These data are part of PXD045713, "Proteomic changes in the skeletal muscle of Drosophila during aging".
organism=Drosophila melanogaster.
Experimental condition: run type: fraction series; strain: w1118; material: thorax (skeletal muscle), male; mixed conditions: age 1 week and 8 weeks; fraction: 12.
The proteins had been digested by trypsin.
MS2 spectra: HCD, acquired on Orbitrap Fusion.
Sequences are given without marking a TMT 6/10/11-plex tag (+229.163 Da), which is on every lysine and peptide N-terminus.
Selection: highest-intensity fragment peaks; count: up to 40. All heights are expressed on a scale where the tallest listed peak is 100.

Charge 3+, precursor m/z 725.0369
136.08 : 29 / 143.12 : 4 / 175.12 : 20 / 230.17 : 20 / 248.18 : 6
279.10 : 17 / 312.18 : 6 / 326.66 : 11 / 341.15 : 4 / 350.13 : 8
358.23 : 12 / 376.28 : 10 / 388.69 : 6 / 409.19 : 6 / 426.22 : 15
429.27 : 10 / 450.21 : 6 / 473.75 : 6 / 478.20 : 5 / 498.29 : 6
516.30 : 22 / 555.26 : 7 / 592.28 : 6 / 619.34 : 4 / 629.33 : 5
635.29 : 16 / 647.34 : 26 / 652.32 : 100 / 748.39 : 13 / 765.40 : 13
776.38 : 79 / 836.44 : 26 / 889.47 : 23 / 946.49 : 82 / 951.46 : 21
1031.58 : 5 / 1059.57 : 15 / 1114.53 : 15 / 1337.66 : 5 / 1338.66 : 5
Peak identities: 136.08 immonium Y, 175.12 y(1), 230.17 tag ion, 279.10 internal YD, 312.18 y(2), 326.66 y(5)++, 341.15 internal PEN, 350.13 internal YDA, 358.23 b(1), 409.19 y(3)-NH3, 426.22 y(3), 429.27 b(2), 478.20 internal PENH, 498.29 b(3)-H2O, 516.30 b(3), 555.26 y(4), 619.34 a(4), 629.33 b(4)-H2O, 635.29 y(5)-NH3, 647.34 b(4), 652.32 y(5), 748.39 a(5), 765.40 y(6), 776.38 b(5), 836.44 y(7), 889.47 b(6), 946.49 b(7), 951.46 y(8), 1031.58 a(8), 1059.57 b(8), 1114.53 y(9), 1337.66 b(10), 1338.66 b(10) M+1
Leading candidate: QASMELGLYDAIPENHR
Reliability: near certain
Competing matches: n/a
PTMs: only the fixed ones | Theoretical neutral mass: 2172.0836 Da | Precursor error: +2.4 ppm | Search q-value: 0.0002 | Neutral mass: 2172.089 Da